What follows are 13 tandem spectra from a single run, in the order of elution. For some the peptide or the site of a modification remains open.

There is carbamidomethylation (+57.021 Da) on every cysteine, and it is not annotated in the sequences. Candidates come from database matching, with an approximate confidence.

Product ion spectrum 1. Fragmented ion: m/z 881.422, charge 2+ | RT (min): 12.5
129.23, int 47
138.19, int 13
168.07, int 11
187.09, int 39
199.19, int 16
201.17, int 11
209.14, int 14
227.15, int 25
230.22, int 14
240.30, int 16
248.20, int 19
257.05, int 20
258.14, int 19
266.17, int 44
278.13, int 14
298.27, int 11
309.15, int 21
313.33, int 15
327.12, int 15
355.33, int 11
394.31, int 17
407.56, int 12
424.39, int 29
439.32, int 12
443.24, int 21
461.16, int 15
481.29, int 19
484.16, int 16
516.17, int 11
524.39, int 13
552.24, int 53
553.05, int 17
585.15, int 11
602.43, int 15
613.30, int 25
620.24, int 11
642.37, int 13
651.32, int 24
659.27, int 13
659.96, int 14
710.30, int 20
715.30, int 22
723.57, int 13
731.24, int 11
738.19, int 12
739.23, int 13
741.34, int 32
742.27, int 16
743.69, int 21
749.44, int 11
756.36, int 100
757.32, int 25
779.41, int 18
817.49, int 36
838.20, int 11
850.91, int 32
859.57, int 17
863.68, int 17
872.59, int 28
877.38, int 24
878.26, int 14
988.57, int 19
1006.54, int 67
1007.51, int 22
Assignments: y5 = 461.16, y7 = 659.27, y8 = 756.36, b2 = 266.17, b3 = 394.31, b5 = 620.24, b8 = 877.38, b9 = 1006.54, b10 2+ = 552.24, y2-H2O = 187.09, y5-H2O = 443.24, b2-H2O = 248.20, b5-H2O = 602.43, b7-NH3 = 731.24, b9-H2O = 988.57, precursor-H2O 2+ = 872.59, y8 isotope = 757.32, b8 isotope = 878.26, b9 isotope = 1007.51
Top candidate: HKKPEAGEEPPTQGAEG
Estimated confidence: 0.99
Close rivals: none

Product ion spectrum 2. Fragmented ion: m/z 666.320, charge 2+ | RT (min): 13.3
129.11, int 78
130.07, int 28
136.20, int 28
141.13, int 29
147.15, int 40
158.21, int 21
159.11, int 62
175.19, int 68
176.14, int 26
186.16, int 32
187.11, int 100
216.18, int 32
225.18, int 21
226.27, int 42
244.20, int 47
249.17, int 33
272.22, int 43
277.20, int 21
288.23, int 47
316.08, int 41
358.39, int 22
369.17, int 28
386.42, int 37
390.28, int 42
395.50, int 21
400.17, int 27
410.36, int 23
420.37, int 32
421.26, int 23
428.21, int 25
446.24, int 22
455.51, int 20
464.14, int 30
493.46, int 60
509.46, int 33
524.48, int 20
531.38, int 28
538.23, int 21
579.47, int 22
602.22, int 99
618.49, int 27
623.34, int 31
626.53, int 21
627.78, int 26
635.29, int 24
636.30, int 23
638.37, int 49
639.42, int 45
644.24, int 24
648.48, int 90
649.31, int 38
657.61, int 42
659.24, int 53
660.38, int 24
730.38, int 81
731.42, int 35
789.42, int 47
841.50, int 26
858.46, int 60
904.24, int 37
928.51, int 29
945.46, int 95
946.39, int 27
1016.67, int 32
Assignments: y1 = 147.15, y2 = 244.20, y3 = 400.17, y4 = 531.38, y5 = 659.24, y6 = 730.38, y7 = 858.46, y8 = 945.46, y9 = 1016.67, b2 = 187.11, b3 = 316.08, b6 = 602.22, y1-H2O = 129.11, y7-NH3 = 841.50, y8-NH3 = 928.51, b4-H2O = 369.17, a2 = 159.11, a3 = 288.23, a5 = 446.24, precursor-H2O 2+ = 657.61, y5 isotope = 660.38, y6 isotope = 731.42, y8 isotope = 946.39
Top candidate: GEEASQAQMRPK
Estimated confidence: 0.99
Close rivals: none

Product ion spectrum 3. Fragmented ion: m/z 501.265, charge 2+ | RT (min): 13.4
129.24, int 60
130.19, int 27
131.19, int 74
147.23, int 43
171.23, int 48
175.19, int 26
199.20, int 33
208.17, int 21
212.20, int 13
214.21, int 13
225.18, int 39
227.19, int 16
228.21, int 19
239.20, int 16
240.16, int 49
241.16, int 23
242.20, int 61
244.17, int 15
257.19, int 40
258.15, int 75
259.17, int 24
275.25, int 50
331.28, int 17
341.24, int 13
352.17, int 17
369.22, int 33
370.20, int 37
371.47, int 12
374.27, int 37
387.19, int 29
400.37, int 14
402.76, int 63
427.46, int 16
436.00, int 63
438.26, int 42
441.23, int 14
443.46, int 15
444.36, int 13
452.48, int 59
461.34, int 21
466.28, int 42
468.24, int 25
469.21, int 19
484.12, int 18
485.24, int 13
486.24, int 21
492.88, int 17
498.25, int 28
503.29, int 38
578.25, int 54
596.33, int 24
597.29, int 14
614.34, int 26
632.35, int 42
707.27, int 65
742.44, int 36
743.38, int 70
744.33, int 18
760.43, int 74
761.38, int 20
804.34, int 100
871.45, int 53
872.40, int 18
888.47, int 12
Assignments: y1 = 147.23, y2 = 275.25, y3 = 374.27, y4 = 503.29, y5 = 632.35, y6 = 760.43, y7 = 888.47, b2 = 242.20, b3 = 370.20, y2-H2O = 257.19, y4-NH3 = 486.24, y5-H2O = 614.34, b2-NH3 = 225.18, b3-H2O = 352.17, a2 = 214.21, y6 isotope = 761.38
Top candidate: LQQEEVQK
Estimated confidence: 0.99
Close rivals: none

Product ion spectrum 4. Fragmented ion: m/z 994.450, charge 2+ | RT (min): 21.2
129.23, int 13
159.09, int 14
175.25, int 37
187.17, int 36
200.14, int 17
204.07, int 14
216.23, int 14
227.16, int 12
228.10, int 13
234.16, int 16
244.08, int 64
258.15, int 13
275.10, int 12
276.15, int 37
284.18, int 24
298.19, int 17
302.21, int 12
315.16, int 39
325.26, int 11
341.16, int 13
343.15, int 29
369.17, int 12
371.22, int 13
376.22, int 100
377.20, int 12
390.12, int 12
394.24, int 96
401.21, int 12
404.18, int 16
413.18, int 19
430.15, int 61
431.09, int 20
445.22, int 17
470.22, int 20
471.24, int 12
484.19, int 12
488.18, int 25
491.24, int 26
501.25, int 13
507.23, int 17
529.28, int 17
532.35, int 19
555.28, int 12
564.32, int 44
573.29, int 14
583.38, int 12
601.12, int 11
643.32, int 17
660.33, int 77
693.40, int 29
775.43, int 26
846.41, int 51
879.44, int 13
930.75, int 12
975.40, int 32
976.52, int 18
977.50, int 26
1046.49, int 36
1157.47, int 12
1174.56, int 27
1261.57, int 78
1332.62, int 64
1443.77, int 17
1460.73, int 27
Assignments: -
Top candidate: no reliable match

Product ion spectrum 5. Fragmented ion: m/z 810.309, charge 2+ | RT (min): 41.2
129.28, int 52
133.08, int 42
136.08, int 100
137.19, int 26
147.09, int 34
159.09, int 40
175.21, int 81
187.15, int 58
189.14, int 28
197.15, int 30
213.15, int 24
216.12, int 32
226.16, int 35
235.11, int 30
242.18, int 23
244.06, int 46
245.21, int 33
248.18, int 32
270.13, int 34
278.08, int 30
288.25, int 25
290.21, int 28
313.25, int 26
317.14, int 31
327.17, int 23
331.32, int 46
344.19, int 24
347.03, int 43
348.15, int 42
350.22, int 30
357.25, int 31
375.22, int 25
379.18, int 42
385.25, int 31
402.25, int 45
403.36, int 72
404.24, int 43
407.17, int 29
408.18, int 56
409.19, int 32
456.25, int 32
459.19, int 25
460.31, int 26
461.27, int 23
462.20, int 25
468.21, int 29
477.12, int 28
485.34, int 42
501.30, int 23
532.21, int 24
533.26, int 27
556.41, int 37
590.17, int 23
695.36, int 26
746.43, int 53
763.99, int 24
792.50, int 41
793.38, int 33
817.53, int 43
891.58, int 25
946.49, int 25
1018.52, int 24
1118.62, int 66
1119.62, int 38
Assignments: y1 = 147.09, y4 = 477.12, y5 = 590.17, b2 = 248.18, b3 = 408.18, y4-H2O = 459.19, y4-NH3 = 460.31
Top candidate: SCCADFECLENSK
Estimated confidence: 0.90
Close rivals: none

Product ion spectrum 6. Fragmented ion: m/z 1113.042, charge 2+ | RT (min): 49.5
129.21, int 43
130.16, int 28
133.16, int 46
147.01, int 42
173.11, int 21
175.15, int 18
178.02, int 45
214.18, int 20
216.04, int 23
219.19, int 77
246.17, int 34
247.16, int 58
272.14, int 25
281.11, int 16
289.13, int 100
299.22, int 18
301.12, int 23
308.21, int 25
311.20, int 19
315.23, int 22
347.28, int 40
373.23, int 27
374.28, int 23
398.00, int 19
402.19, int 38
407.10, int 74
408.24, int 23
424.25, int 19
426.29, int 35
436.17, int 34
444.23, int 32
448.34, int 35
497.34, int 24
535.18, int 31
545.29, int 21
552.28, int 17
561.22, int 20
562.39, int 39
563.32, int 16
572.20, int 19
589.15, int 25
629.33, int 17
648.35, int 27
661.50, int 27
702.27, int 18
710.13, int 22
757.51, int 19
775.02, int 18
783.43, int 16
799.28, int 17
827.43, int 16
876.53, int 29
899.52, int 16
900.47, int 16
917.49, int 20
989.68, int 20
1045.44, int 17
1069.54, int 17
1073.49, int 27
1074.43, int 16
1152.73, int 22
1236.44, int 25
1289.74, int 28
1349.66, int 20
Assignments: y1 = 147.01, y2 = 246.17, y3 = 347.28, y4 = 448.34, y5 = 562.39, y6 = 661.50, y8 = 876.53, y9 = 989.68, y10 = 1152.73, y11 = 1289.74, b2 = 247.16, b3 = 407.10, b4 = 535.18, b5 = 648.35, b8 = 1073.49, b9 = 1236.44, b10 = 1349.66, y1-H2O = 129.21, y5-NH3 = 545.29, y7-H2O = 757.51, a2 = 219.19, a8 = 1045.44, b3 isotope = 408.24, y5 isotope = 563.32, b8 isotope = 1074.43
Top candidate: VFCQICQHYLTNVNTTVK
Estimated confidence: 0.99
Close rivals: none

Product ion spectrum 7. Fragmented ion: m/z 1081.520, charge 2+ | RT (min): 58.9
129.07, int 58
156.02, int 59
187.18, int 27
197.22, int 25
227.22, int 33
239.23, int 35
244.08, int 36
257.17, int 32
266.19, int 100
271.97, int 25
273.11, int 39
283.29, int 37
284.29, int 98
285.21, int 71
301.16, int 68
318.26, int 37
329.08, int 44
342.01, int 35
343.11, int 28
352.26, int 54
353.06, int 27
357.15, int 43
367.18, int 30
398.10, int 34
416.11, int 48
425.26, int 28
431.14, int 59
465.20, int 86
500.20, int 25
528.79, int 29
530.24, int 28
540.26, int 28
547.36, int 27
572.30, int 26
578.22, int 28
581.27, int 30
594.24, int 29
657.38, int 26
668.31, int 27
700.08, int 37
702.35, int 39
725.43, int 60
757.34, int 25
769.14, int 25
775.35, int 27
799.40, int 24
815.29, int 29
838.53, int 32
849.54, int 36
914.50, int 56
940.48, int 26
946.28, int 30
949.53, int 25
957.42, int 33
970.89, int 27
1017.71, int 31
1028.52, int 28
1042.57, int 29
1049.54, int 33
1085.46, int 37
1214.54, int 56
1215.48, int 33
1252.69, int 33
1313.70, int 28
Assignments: y2 = 284.29, y3 = 431.14, y6 = 702.35, y7 = 849.54, b2 = 187.18, b3 = 244.08, b4 = 301.16, b10 = 957.42, b11 = 1085.46, b12 = 1214.54, b13 = 1313.70, b13 2+ = 657.38, y1-H2O = 129.07, y2-H2O = 266.19, a4 = 273.11, b12 isotope = 1215.48
Top candidate: VSGGVDMSSHQEVFASLFHK
Estimated confidence: 0.99
Close rivals: none

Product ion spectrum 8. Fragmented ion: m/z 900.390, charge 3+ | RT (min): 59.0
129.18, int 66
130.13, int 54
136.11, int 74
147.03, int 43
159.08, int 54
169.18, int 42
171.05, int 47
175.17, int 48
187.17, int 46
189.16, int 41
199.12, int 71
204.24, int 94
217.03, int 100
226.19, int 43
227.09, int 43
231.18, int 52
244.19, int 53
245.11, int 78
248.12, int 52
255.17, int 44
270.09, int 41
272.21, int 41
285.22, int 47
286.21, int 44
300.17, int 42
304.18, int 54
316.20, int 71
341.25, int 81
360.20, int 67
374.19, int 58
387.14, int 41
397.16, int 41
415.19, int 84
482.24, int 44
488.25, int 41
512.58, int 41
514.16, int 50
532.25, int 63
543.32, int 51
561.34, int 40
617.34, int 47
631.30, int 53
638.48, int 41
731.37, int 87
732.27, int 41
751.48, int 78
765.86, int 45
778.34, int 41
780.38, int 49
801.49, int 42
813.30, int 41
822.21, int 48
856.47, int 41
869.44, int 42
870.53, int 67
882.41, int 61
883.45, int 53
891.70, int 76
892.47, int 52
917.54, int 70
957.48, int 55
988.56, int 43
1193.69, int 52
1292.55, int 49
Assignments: y1 = 147.03, y2 = 204.24, y4 = 374.19, y5 = 488.25, y6 = 617.34, y7 = 731.37, y9 = 917.54, y10 = 988.56, b2 = 217.03, b5 = 532.25, b6 = 631.30, b16 2+ = 856.47, y1-H2O = 129.18, b2-H2O = 199.12, a2 = 189.16, y7 isotope = 732.27
Top candidate: TDEDAVLMDGMTESDTASVNENGLGK
Estimated confidence: 0.90
Close rivals: none

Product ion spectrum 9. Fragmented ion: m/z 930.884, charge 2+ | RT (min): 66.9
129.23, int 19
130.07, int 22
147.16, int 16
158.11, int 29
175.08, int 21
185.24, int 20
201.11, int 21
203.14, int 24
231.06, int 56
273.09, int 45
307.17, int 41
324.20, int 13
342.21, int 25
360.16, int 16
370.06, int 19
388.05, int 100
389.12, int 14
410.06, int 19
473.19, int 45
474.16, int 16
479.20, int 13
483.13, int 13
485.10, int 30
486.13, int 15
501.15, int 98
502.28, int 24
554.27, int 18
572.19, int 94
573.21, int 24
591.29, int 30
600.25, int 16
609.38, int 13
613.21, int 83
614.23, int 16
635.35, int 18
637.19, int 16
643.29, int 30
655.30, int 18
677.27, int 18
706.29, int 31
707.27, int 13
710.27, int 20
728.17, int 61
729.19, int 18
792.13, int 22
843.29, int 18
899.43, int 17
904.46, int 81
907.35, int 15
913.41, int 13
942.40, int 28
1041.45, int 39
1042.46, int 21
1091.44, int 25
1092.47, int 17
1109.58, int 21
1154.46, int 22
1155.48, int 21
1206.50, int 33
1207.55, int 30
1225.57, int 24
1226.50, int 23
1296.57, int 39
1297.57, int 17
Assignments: -
Top candidate: unassigned

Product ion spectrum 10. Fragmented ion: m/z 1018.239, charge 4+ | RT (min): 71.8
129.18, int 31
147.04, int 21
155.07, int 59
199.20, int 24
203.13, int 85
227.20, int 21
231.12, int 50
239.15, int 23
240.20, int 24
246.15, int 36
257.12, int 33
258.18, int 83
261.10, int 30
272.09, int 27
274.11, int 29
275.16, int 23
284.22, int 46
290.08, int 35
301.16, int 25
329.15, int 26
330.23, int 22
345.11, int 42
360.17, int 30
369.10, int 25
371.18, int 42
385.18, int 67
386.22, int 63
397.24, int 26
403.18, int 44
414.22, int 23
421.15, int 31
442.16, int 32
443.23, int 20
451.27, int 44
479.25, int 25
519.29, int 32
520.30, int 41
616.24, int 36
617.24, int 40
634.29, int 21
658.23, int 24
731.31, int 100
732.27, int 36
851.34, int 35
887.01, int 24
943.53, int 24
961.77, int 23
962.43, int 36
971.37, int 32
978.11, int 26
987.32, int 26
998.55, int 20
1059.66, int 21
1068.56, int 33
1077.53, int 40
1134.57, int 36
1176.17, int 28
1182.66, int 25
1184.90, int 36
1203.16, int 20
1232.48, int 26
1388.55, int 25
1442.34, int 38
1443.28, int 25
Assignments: y1 = 147.04, y3 = 403.18, y5 = 617.24, y8 = 998.55, y10 = 1182.66, y19 2+ = 1134.57, y20 2+ = 1203.16, y26 2+ = 1442.34, b2 = 231.12, b3 = 360.17, b4 = 520.30, b28 3+ = 987.32, y1-H2O = 129.18, y2-H2O = 257.12, y3-H2O = 385.18, b9-H2O = 943.53, a2 = 203.13
Top candidate: VMECLASGILLPGGPGLHDPCERDPTDALSYMTIQQK
Estimated confidence: 0.90
Close rivals: none

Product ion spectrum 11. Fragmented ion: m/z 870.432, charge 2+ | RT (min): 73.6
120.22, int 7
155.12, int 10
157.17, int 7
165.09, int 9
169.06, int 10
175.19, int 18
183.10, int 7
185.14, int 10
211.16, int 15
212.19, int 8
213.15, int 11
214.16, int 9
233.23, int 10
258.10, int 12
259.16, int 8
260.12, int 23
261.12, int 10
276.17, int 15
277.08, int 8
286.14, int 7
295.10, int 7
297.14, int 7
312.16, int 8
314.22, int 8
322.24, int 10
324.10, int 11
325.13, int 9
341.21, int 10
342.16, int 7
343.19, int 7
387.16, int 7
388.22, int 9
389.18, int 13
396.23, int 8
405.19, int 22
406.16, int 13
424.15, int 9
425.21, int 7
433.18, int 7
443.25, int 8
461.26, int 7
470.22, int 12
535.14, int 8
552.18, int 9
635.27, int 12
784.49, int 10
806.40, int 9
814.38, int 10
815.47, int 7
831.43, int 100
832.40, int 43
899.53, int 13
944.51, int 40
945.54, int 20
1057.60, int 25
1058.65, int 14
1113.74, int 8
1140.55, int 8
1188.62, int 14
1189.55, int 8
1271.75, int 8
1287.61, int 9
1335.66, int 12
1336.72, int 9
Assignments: -
Top candidate: no confident match

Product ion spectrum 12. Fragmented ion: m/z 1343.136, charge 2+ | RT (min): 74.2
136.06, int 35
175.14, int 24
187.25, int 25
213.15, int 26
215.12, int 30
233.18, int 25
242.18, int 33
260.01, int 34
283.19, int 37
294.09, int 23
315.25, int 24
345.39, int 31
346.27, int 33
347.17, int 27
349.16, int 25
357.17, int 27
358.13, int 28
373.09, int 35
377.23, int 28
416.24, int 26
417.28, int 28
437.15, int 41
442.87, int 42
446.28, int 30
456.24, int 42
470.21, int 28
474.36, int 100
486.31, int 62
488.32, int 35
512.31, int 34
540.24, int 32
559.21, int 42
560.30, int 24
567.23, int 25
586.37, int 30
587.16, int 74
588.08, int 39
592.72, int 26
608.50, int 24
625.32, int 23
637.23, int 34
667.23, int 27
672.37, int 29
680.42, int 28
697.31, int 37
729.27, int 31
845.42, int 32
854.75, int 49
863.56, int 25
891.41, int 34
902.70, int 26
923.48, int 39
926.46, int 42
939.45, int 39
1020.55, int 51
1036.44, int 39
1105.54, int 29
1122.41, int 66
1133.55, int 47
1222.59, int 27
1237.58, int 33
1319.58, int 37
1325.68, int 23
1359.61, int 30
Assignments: y3 = 349.16, y4 = 486.31, y5 = 672.37, y9 = 1122.41, y10 = 1237.58, y14 2+ = 854.75, b2 = 215.12, b3 = 346.27, b4 = 417.28, b5 = 474.36, b6 = 587.16, y9-NH3 = 1105.54, b5-H2O = 456.24, a2 = 187.25, imm. Y = 136.06
Top candidate: DVMAGLMYPPPLYDAHELWHAMK
Estimated confidence: 0.99
Close rivals: none

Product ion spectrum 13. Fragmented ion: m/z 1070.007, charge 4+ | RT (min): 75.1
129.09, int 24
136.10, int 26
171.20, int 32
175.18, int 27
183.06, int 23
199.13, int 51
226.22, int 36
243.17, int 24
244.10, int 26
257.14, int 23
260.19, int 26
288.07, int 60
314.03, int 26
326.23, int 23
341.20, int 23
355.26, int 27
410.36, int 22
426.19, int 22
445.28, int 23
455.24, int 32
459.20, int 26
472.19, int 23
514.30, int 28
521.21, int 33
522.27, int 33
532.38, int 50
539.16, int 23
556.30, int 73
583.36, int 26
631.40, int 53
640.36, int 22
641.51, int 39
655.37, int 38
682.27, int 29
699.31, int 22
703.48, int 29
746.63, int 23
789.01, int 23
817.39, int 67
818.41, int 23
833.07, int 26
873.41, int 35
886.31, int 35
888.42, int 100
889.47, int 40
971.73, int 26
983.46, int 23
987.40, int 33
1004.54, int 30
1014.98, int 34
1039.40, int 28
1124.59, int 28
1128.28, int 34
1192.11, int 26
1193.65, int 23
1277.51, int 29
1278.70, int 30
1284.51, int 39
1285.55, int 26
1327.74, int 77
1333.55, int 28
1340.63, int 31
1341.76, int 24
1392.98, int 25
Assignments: y1 = 175.18, y4 = 445.28, y5 = 532.38, y6 = 631.40, y7 = 817.39, y8 = 888.42, y9 = 987.40, y10 = 1124.59, y11 = 1284.51, y17 2+ = 971.73, y18 2+ = 1014.98, y20 2+ = 1128.28, y22 3+ = 833.07, y23 2+ = 1277.51, b2 = 199.13, b4 = 455.24, b6 = 583.36, b12 2+ = 655.37, y5-H2O = 514.30, a2 = 171.20, y25 2+ or y38 3+ = 1392.98, y7 isotope = 818.41, y8 isotope = 889.47, y11 isotope = 1285.55
Top candidate: TPQQGAQTSLHCALTEGLEILSGNHFSDCHVAWVSAQAR
Estimated confidence: 0.99
Close rivals: none

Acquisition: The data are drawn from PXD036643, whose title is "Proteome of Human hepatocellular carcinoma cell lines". The sample was taken from Homo sapiens. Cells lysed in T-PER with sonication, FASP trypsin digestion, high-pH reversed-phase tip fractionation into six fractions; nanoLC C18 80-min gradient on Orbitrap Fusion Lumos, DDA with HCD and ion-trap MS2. Proteins were subjected to digestion with trypsin. Fragmentation = HCD. Fragment tolerance: 0.5 m/z.